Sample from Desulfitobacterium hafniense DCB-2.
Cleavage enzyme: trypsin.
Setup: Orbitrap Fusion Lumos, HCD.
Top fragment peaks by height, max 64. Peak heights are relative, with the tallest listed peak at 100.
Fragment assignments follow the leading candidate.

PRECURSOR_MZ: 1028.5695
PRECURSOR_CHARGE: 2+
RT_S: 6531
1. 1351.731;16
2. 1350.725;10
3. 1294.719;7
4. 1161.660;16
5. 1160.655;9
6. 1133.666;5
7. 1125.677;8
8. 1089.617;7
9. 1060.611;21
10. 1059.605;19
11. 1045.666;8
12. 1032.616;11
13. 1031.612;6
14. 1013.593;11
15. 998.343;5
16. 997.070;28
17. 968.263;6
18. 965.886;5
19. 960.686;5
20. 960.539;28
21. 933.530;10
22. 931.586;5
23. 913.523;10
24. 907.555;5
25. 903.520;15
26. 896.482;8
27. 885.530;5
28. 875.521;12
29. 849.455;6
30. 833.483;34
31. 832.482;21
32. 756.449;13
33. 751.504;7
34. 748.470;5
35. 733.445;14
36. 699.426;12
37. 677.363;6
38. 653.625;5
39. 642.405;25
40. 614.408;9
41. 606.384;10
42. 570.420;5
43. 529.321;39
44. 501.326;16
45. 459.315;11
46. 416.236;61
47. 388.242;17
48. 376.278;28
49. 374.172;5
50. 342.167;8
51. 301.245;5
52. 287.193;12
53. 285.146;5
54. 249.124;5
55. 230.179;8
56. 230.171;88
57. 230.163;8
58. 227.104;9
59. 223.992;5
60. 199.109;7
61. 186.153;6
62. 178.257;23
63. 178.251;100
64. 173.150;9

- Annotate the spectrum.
  376.278 (y1); 896.482 (y5); 287.193 (b1); 416.236 (b2); 529.321 (b3); 642.405 (b4); 699.426 (b5); 756.449 (b6); 903.520 (b7); 960.539 (b8); 1059.605 (b9); 1160.655 (b10); 459.315 (y2-CH4SO); 606.384 (y3-CH4SO); 832.482 (y5-CH4SO); 933.530 (y6-CH4SO); 1089.617 (y8-CH4SO); 1350.725 (y11-CH4SO); 388.242 (a2); 501.326 (a3); 614.408 (a4); 875.521 (a7); 1031.612 (a9); 374.172 (PEF internal); 230.171 (intact tag); 1060.611 (b9 isotope)

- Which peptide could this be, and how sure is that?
  (+229.16)-GELLGGFGVTPEFM(+15.99)K(+229.16), 99%